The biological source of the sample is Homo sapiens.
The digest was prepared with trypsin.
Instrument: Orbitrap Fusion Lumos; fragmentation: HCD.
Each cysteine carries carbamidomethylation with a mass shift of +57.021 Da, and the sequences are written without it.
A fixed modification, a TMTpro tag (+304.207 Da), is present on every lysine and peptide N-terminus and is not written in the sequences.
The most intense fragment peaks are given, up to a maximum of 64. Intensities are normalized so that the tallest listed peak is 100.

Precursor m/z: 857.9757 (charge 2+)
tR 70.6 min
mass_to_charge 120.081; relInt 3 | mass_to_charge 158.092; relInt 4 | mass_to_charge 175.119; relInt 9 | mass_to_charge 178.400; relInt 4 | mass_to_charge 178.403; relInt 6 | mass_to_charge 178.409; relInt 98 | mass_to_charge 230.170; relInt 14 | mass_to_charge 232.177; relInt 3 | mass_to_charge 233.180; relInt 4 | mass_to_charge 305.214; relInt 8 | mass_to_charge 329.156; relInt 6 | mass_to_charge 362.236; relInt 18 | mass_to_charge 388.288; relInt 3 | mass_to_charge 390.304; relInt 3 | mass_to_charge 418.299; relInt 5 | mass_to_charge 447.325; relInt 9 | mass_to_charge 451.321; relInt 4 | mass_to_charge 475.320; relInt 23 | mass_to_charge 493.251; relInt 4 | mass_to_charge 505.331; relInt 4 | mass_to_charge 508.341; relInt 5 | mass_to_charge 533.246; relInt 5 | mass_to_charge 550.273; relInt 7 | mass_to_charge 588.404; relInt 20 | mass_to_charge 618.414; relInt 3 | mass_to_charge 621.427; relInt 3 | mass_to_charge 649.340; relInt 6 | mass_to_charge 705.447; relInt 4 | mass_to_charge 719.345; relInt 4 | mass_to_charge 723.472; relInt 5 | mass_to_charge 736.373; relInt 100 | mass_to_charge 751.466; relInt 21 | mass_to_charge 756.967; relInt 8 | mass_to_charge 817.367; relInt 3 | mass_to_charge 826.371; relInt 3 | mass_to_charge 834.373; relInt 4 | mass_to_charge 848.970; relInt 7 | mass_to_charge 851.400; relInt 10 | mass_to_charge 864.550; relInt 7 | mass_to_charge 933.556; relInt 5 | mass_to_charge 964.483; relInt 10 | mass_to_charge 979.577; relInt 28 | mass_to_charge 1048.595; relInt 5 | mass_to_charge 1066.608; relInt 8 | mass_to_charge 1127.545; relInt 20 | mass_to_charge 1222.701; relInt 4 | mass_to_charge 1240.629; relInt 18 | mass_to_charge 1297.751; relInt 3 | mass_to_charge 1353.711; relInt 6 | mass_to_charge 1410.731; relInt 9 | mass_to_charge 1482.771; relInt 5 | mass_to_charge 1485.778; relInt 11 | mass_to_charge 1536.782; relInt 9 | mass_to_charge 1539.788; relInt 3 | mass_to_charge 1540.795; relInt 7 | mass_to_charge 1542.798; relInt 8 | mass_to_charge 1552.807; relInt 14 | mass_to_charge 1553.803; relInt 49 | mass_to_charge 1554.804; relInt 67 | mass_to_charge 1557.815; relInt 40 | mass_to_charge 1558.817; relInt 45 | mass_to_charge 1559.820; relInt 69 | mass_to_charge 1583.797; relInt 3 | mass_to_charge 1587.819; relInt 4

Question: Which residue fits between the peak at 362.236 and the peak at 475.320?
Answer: A gap of 113.084 fits leucine or isoleucine (L/I), residue mass 113.084.

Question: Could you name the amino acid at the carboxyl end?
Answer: Arginine, symbol R.

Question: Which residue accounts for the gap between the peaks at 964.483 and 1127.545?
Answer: The difference is 163.062, which corresponds to tyrosine (Y), residue mass 163.063.

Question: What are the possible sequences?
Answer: GILYIDSVGFNGR
Posterior probability: 0.99
Could also be: -

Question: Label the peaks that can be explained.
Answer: Imm-F (120.081) | y1-NH3 (158.092) | y1 (175.119) | cleaved tag (305.214) | y3-NH3 (329.156) | b1 (362.236) | a2 (447.325) | b2 (475.320) | y4 (493.251) | y5-NH3 (533.246) | y5 (550.273) | b3 (588.404) | y6 (649.340) | y7-NH3 (719.345) | a4 (723.472) | y7 (736.373) | b4 (751.466) | y8-NH3 (834.373) | prec-H2O^2 (848.970) | y8 (851.400) | b5 (864.550) | y9 (964.483) | b6 (979.577) | b7-H2O (1048.595) | b7 (1066.608) | y10 (1127.545) | b9 (1222.701) | y11 (1240.629) | y12 (1353.711)